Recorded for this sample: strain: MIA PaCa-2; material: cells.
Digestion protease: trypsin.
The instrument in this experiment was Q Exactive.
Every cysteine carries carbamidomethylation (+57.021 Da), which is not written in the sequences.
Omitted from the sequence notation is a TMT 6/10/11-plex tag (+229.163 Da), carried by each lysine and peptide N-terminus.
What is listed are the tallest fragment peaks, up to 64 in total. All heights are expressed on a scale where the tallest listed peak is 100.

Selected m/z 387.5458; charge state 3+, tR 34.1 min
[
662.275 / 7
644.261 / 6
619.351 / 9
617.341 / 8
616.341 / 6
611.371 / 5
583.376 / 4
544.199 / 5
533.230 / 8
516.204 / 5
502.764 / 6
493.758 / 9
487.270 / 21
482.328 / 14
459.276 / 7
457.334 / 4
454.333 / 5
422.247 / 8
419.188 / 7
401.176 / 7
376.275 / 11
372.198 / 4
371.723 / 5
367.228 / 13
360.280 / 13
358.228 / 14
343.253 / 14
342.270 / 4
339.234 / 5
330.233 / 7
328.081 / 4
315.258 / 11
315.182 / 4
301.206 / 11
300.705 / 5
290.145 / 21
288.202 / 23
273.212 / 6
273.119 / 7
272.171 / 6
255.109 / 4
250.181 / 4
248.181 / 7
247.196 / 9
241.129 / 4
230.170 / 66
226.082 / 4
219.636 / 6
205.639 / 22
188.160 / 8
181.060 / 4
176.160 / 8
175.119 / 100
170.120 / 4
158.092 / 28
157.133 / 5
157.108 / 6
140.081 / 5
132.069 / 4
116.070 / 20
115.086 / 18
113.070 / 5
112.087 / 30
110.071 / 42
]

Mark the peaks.
R-NH3 immonium = 112.087 | y1-H2O = 157.108 | y1-NH3 = 158.092 | y1 = 175.119 | intact tag = 230.170 | b2++ = 250.181 | y2-NH3 = 273.119 | y2 = 290.145 | a1 = 315.258 | b1 = 343.253 | b4++ = 371.723 | y3-H2O = 401.176 | y3 = 419.188 | b2-NH3 = 482.328 | b6++ = 493.758 | y4-NH3 = 516.204 | y4 = 533.230 | b3-NH3 = 611.371 | y5-H2O = 644.261 | y5 = 662.275

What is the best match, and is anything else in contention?
IRENEDR, 99%

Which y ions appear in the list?
y1, y2, y3, y4 and y5.

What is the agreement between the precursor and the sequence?
Referenced to the computed m/z of 387.5456, the error is +0.6 ppm.

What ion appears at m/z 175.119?
Identity of m/z 175.119: y1 - the last residue (R), charge 1+.

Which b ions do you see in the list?
b1, b2, b4 and b6.